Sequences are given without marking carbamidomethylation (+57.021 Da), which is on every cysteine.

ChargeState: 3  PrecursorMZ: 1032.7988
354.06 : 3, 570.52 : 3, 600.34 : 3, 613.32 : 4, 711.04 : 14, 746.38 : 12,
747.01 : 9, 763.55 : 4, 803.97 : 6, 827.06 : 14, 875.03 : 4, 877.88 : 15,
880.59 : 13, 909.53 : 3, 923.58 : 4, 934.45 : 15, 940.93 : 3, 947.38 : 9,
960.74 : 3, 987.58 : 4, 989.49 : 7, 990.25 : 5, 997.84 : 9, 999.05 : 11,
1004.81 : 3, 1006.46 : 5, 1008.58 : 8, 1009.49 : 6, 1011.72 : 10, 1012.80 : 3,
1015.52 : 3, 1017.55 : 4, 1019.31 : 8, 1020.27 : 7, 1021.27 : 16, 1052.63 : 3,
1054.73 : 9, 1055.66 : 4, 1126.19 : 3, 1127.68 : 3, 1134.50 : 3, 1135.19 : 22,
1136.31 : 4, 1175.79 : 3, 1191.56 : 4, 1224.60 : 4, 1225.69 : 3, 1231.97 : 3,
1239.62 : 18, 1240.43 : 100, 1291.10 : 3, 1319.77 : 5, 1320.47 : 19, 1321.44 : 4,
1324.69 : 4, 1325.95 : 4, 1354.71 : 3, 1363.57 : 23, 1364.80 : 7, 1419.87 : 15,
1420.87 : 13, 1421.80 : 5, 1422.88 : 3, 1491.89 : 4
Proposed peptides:
* Q[Deamidated]ELSCPLCLQLFDAPVTAECGHSFCR | 0.35
* QELSCPLCLQLFDAPVTAECGHSFCR as its M+1 isotope | 0.35
* QELSCPLCLQ[Deamidated]LFDAPVTAECGHSFCR | 0.10
Neutral mass: 3095.375 Da
Peak labels for the leading candidate:
1363.57 y23 2+
1239.62 y21 2+
1419.87 y24 2+
827.06 y21 3+
711.04 y12 2+
746.38 y13 2+ or y6-NH3
997.84 y17 2+
1054.73 y18 2+
989.49 b8
1319.77 y22 2+
1224.60 y10
987.58 b17 2+
1134.50 y19 2+
1225.69 y10 13C

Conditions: Sample species: Mus musculus. Proteolytic enzyme: trypsin. Mass spectrometer LTQ Orbitrap Elite, fragmentation CID. Low-resolution MS/MS; allow 0.5 m/z on fragment masses.